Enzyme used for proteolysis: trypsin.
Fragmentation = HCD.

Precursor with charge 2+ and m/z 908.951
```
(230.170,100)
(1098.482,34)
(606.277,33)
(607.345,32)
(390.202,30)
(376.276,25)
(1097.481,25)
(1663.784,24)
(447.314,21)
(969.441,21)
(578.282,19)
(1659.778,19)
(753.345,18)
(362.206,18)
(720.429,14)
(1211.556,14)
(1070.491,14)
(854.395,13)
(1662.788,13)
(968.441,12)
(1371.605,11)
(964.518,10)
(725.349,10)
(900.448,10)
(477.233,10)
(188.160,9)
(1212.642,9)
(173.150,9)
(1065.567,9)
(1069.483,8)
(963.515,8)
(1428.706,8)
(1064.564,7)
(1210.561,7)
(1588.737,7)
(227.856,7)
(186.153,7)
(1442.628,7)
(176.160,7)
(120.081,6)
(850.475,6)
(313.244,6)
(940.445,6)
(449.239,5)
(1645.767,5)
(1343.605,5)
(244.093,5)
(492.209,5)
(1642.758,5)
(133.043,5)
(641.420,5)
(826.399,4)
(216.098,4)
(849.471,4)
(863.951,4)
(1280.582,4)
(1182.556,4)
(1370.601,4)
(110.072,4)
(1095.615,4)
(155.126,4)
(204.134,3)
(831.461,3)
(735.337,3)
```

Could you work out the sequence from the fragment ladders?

Taking the precursor at m/z 908.951 with its charge of 2+, we get a neutral mass of 1815.887 Da.

y ions, from the C-terminus, starting at water plus a proton (19.018):
y1 376.276: +357.258 = K(+229.16)
y2 447.314: +71.038 = A
y3 607.345: +160.031 = C(+57.02)
y4 720.429: +113.084 = L/I
y5 849.471: +129.042 = E
y6 963.515: +114.044 = N
y7 1064.564: +101.049 = T
Interval from the last y ion to the full peptide (MH+): 752.33 = a stretch that the mass alone does not identify

From a start of one proton (1.007), the b ions read from the N-terminal end:
b1 390.202: +389.195 = C(+57.02) with the terminal +229.16
b2 477.233: +87.031 = S
b3 606.277: +129.044 = E
b4 753.345: +147.068 = F
b5 854.395: +101.050 = T
b6 968.441: +114.046 = N
b7 1097.481: +129.040 = E
b8 1210.561: +113.080 = L/I
b9 1370.601: +160.040 = C(+57.02)
Gap between the last b ion and the whole peptide (MH+, less water): 428.28 = a gap (could be A + K(+229.16), in either order)

So the match is (+229.16)-C(+57.02)SEFTNEIC(+57.02)AK(+229.16), and its mass works out to 1815.890 Da. These steps cannot tell L from I.

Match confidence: 99%
Assigned peaks: 120.081 [immonium F]; 133.043 [immonium C(cam)]; 216.098 [internal TN]; 230.170 [tag ion]; 244.093 [internal NE]; 362.206 [a1]; 376.276 [y1]; 390.202 [b1]; 447.314 [y2]; 449.239 [a2]; 477.233 [b2]; 492.209 [internal EFTN]; 578.282 [a3]; 606.277 [b3]; 607.345 [y3]; 720.429 [y4]; 725.349 [a4]; 735.337 [b4-H2O]; 753.345 [b4]; 826.399 [a5]; 831.461 [y5-H2O]; 849.471 [y5]; 854.395 [b5]; 900.448 [p-NH3²⁺]; 940.445 [a6]; 963.515 [y6]; 968.441 [b6]; 1064.564 [y7]; 1065.567 [y7 iso1]; 1069.483 [a7]; 1097.481 [b7]; 1098.482 [b7 iso1]; 1210.561 [b8]; 1370.601 [b9]